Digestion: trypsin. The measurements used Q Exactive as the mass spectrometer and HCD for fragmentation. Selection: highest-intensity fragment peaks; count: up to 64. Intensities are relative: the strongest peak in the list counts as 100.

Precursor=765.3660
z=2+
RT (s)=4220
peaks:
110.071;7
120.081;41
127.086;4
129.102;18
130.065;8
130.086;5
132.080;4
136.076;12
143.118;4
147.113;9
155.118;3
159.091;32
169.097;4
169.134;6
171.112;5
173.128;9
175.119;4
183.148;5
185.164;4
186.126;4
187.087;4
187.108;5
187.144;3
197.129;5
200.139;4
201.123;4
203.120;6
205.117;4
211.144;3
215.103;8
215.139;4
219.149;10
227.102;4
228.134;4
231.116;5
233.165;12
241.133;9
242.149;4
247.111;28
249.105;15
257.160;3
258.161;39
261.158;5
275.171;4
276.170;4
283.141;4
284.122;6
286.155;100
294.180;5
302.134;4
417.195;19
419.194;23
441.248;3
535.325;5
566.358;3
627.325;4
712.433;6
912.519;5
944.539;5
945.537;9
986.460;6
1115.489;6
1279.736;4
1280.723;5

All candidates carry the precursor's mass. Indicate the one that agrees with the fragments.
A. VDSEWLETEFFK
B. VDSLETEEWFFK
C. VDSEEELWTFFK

It's B: VDSLETEEWFFK. In terms of matched b and y ions, the counts are 5 for A, 7 for B and 5 for C.

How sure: 90%
Peak identities: 147.113 (y1), 294.180 (y2), 441.248 (y3), 627.325 (y4), 986.460 (y7), 215.103 (b2), 302.134 (b3), 129.102 (y1-H2O), 130.086 (y1-NH3), 276.170 (y2-H2O), 284.122 (b3-H2O), 187.108 (a2), 120.081 (imm(F)), 159.091 (imm(W))